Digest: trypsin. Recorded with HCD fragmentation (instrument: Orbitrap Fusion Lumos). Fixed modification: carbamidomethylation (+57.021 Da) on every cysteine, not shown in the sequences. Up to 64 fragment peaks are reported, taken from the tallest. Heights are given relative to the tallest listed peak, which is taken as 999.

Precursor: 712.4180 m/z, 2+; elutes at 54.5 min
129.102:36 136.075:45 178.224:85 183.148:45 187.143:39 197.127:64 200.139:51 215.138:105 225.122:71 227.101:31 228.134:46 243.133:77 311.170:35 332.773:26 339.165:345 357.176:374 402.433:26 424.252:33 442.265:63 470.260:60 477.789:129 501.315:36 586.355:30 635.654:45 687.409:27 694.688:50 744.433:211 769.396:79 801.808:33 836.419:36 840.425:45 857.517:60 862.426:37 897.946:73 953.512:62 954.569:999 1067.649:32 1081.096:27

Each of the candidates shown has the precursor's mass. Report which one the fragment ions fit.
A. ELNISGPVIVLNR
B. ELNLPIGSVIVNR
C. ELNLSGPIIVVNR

B; ELNLPIGSVIVNR.

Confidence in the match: secure
Fragment matches: 200.139 [int. LN-CO], 215.138 [a2], 225.122 [b2-H2O], 228.134 [int. LN], 243.133 [b2], 339.165 [b3-H2O], 357.176 [b3], 442.265 [a4], 470.260 [b4], 477.789 [y9(2+)], 501.315 [y4], 687.409 [y6], 744.433 [y7], 857.517 [y8], 954.569 [y9], 1067.649 [y10]